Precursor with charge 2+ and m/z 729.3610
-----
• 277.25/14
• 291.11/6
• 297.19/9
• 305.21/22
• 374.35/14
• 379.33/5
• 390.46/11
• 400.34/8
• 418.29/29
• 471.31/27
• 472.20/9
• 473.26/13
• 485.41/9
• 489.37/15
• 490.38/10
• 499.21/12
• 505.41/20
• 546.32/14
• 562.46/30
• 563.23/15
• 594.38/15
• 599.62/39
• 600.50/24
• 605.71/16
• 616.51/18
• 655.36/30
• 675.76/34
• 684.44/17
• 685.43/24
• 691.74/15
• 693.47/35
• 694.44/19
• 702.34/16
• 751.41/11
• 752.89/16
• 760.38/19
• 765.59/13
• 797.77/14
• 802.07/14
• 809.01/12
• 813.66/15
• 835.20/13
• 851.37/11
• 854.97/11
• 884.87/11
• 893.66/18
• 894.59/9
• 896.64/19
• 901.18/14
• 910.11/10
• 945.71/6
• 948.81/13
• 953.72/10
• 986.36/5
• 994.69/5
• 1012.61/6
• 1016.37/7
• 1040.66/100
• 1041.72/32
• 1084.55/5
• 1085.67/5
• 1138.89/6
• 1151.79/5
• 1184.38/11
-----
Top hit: [+42.0106]-DFIFSMLGMVQK
Estimated confidence: 0.80
Observed mass: 1456.707 Da
Ions assigned:
-----
• 277.25/14 a2
• 291.11/6 ?
• 297.19/9 ?
• 305.21/22 b2
• 374.35/14 y3
• 379.33/5 ?
• 390.46/11 ?
• 400.34/8 b3-H2O
• 418.29/29 b3
• 471.31/27 ?
• 472.20/9 ?
• 473.26/13 ?
• 485.41/9 ?
• 489.37/15 ?
• 490.38/10 ?
• 499.21/12 ?
• 505.41/20 y4
• 546.32/14 ?
• 562.46/30 y5
• 563.23/15 ?
• 594.38/15 ?
• 599.62/39 ?
• 600.50/24 ?
• 605.71/16 ?
• 616.51/18 ?
• 655.36/30 ?
• 675.76/34 y6
• 684.44/17 ?
• 685.43/24 ?
• 691.74/15 ?
• 693.47/35 ?
• 694.44/19 ?
• 702.34/16 ?
• 751.41/11 ?
• 752.89/16 ?
• 760.38/19 ?
• 765.59/13 ?
• 797.77/14 ?
• 802.07/14 ?
• 809.01/12 ?
• 813.66/15 ?
• 835.20/13 ?
• 851.37/11 ?
• 854.97/11 ?
• 884.87/11 ?
• 893.66/18 y8
• 894.59/9 y8 isotope
• 896.64/19 b7
• 901.18/14 ?
• 910.11/10 ?
• 945.71/6 ?
• 948.81/13 ?
• 953.72/10 ?
• 986.36/5 ?
• 994.69/5 ?
• 1012.61/6 ?
• 1016.37/7 ?
• 1040.66/100 y9
• 1041.72/32 y9 isotope
• 1084.55/5 b9
• 1085.67/5 ?
• 1138.89/6 ?
• 1151.79/5 ?
• 1184.38/11 ?
-----

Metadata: The biological material was derived from Homo sapiens. Sample details: strain: MDA-MB-231; material: cells; extract: avidin pulldown of biotinylated proteins. Protease: trypsin. Spectra were acquired on LTQ Orbitrap Velos. Fragment tolerance: 0.5 m/z.